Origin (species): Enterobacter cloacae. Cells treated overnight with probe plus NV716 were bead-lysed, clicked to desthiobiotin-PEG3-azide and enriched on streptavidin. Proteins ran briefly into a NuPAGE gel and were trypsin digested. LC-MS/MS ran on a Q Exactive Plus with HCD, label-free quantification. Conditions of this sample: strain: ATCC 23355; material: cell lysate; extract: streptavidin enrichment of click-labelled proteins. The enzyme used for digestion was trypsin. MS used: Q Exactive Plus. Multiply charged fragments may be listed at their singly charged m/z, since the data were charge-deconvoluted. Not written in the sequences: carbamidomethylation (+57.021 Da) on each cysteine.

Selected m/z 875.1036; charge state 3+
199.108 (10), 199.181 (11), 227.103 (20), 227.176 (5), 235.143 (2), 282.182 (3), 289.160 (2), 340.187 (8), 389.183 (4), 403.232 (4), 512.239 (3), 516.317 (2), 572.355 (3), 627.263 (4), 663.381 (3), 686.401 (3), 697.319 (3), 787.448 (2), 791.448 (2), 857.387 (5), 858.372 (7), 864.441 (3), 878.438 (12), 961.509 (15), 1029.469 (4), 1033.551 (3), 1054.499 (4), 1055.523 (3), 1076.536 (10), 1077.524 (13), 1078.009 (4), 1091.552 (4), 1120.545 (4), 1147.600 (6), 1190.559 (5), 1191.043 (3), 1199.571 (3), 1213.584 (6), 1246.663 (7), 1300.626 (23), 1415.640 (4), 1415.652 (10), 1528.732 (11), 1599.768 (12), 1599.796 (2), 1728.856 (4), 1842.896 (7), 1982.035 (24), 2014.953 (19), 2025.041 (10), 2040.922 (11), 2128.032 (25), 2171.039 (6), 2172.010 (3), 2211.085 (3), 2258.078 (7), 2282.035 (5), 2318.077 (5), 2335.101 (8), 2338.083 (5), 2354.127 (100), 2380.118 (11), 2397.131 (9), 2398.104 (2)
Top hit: no peptide assigned
Precursor neutral mass: 2622.289 Da